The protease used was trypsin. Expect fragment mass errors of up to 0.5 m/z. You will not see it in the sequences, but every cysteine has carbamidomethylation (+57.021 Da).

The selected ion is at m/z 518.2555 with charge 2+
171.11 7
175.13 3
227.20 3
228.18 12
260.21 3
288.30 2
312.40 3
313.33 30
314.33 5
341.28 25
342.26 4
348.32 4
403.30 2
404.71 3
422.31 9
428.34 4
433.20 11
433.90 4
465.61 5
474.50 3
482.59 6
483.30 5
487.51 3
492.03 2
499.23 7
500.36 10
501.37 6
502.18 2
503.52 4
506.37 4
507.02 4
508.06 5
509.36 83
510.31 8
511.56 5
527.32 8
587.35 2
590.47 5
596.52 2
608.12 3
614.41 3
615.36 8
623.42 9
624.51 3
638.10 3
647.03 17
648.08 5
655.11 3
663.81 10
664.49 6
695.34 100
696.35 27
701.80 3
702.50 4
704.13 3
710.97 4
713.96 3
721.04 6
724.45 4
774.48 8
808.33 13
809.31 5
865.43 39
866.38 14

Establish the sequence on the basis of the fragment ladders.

For precursor m/z 518.2555 and charge 2+: neutral mass 1034.496 Da.

y ladder from the C-terminus, baseline water + proton = 19.018:
y1 175.13: +156.11 = R
y3 422.31: +247.18 = a gap that could be C(+57.02) + S
y5 695.34: +273.03 = a gap that could be C(+57.02) + L/I, or S + W
y6 808.33: +112.99 = L/I
y7 865.43: +57.10 = G
Delta mass, final y ion to intact peptide (MH+): 170.07 = a gap that could be A + V, or G + L/I

b-ion series, N-terminus onward, starting at 1.007 (a proton):
b2 171.11: +170.10 = a gap that could be A + V, or G + L/I
b3 228.18: +57.07 = G
b4 341.28: +113.10 = L/I
b5 527.32: +186.04 = W
b6 614.41: +87.09 = S
b7 774.48: +160.07 = C(+57.02)
Going from the last b ion to the whole peptide (MH+ minus water): 243.01 = a gap that could be D + K/Q, or E + N, or G + W, or R + S

Across the two ladders, b 774.48 to the complement of y 175.13: 86.90 = S

The steps fix <170.10>GLWSCSR, where a mass stands for residues that they leave open. L is written for L/I.

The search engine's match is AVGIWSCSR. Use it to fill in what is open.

AV weighs 170.106, for the gap of 170.10.
The whole peptide comes to 1034.497 Da, against 1034.496 measured.

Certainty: 0.99
Peak labels: y5+ = 695.34, y7+ = 865.43, y5+ M+1 = 696.35, b4+ = 341.28, y7+ M+1 = 866.38, y6+ = 808.33, b3+ = 228.18, y7++ = 433.20, y3+ = 422.31, b5+ = 527.32, b7+ = 774.48, b2+ = 171.11, y6+ M+1 = 809.31, b6+ = 614.41, y1+ = 175.13